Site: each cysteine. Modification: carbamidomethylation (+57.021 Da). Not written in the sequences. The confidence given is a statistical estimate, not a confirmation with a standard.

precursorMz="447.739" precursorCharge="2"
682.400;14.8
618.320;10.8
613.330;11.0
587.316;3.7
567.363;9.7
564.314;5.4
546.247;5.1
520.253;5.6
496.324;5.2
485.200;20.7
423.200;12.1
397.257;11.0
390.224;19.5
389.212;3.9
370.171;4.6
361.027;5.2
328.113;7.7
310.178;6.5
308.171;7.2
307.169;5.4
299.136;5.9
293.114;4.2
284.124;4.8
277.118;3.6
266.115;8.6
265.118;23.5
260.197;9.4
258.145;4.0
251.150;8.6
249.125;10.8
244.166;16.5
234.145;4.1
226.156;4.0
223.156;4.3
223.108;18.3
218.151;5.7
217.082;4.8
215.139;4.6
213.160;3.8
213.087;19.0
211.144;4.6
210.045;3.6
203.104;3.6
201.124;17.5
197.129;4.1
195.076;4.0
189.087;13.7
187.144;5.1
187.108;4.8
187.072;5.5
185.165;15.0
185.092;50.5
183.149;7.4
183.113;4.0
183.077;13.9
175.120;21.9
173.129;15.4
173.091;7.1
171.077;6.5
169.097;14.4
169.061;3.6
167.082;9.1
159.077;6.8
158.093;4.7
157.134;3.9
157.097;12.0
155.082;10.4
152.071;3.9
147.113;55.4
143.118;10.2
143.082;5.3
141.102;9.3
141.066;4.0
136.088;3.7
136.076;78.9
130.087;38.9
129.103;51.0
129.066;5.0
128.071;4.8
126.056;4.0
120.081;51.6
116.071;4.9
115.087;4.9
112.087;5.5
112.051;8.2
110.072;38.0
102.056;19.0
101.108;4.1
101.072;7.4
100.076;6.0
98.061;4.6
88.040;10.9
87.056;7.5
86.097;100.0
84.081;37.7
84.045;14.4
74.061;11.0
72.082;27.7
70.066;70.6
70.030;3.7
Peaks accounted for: [(147.113, "y1 +K"), (260.197, "y2 +I"), (397.257, "y3 +H"), (496.324, "y4 +V"), (567.363, "y5 +A"), (390.224, "y7²⁺ +PD"), (213.087, "b2 +DP"), (328.113, "b3 +D"), (129.103, "y1-H2O"), (130.087, "y1-NH3"), (195.076, "b2-H2O"), (88.040, "a1"), (185.092, "a2"), (284.124, "PDA internal"), (308.171, "AVH internal"), (423.200, "DAVH internal"), (520.253, "PDAVH internal"), (70.066, "P immonium"), (72.082, "V immonium"), (84.081, "K-NH3 immonium"), (86.097, "L/I immonium"), (101.108, "K immonium"), (110.072, "H immonium")]
Top hit: DPDAVHIK
Certainty: confident
Elemental formula: C39H63N11O13
Explained intensity: 45%
Bonds covered: 7 of 7
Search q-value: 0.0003
Source protein: Mitochondrial inner membrane protease subunit 2 (immp-2, Q9N371)
Protein positions: 75-82
Species: Caenorhabditis elegans
Residues the ladder does not order: none

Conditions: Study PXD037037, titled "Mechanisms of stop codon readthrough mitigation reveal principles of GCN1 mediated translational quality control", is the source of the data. Species in the dataset: Caenorhabditis elegans and Homo sapiens. Peptides were produced with trypsin as the protease. Acquired on Q Exactive HF with HCD.